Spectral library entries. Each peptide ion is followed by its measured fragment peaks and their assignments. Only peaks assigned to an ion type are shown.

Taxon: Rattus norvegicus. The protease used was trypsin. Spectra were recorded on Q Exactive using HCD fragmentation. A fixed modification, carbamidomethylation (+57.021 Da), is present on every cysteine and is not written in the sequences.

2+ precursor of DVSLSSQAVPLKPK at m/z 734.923
147.113 17 y1+
187.108 53 a2+
215.102 39 b2+
226.157 11 y2-H2O+
244.165 53 y2+
284.124 41 b3-H2O+
302.134 34 b3+
339.239 52 internal PLK
372.264 13 y3+
397.208 25 b4-H2O+
582.396 100 y5+
681.470 15 y6+
752.505 18 y7+
788.383 17 b8+
967.602 23 y9+
1054.630 45 y10+
1254.737 14 y12+
ID confidence: 0.99